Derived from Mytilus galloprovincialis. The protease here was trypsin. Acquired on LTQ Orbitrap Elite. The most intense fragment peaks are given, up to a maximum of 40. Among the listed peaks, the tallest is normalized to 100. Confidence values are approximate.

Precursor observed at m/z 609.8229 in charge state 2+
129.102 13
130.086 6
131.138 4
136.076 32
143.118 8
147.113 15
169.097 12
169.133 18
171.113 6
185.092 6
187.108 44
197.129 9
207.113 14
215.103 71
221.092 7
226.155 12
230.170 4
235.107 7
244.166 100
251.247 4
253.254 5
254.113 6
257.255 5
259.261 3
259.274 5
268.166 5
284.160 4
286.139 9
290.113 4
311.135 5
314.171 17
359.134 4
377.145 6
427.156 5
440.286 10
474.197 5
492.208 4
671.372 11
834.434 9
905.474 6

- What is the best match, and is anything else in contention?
  #1 VDVAYGSSPVPK, 99%

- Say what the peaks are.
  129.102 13 y(1)-H2O
130.086 6 y(1)-NH3
131.138 4 unknown
136.076 32 imm(Y)
143.118 8 internal VA-CO
147.113 15 y(1)
169.097 12 unknown
169.133 18 internal PV-CO
171.113 6 internal VA
185.092 6 internal SP
187.108 44 a(2)
197.129 9 internal PV
207.113 14 internal AY-CO
215.103 71 b(2)
221.092 7 internal YG
226.155 12 y(2)-H2O
230.170 4 unknown
235.107 7 internal AY
244.166 100 y(2)
251.247 4 unknown
253.254 5 unknown
254.113 6 unknown
257.255 5 unknown
259.261 3 unknown
259.274 5 unknown
268.166 5 unknown
284.160 4 internal SPV
286.139 9 internal DVA
290.113 4 unknown
311.135 5 unknown
314.171 17 b(3)
359.134 4 unknown
377.145 6 unknown
427.156 5 unknown
440.286 10 y(4)
474.197 5 unknown
492.208 4 unknown
671.372 11 y(7)
834.434 9 y(8)
905.474 6 y(9)